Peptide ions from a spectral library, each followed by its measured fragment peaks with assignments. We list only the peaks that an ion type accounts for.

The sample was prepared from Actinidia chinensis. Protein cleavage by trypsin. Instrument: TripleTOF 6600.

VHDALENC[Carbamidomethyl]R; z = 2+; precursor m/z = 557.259
877.391   100.0 "y7" / 237.137   42.7 "b2" / 507.725   37.9 "y8++" /
762.349   25.3 "y6" / 578.244   19.0 "y4" / 691.318   16.8 "y5" /
352.163   13.3 "b3" / 536.278   8.4 "b5" / 209.139   6.3 "a2" /
175.117   4.2 "y1" / 449.193   4.2 "y3" / 665.334   4.2 "b6"
Posterior probability: 99%

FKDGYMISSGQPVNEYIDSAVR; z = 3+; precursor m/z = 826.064
1066.519   100.0 "y9" / 1214.551   86.6 "b11" / 1262.640   56.0 "y11" /
823.431   42.6 "y7" / 660.365   40.2 "y6" / 952.468   38.6 "y8" /
855.411   31.8 "b7" / 547.282   26.1 "y5" / 1245.620   16.3 "y11-NH3" /
1165.584   15.4 "y10" / 742.317   14.5 "b6" / 360.151   12.7 "int. SSGQ" /
611.288   12.1 "b5" / 432.249   12.0 "y4" / 942.449   10.9 "b8" /
1029.471   10.0 "b9" / 1410.683   10.0 "b13" / 175.118   9.0 "y1" /
276.170   8.1 "b2" / 468.222   7.9 "y8-NH3++" / 311.171   7.2 "int. PVN" /
1196.532   7.2 "b11-H2O" / 1621.778   7.2 "y15" / 216.099   6.3 "b4-NH3++" /
1068.499   6.3 "b10-H2O" / 244.092   5.5 "int. NE" / 120.078   4.5 "Imm-F"
Posterior probability: 99%

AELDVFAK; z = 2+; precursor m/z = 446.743
692.397   100.0 "y6" / 201.087   26.3 "b2" / 173.093   22.3 "a2" /
579.315   16.9 "y5" / 821.436   7.8 "y7" / 365.218   6.0 "y3" /
464.282   5.5 "y4" / 102.055   4.8 "Imm-E" / 147.110   3.6 "y1" /
803.430   3.6 "y7-H2O" / 120.079   2.5 "Imm-F" / 130.086   2.4 "y1-NH3"
Posterior probability: 99%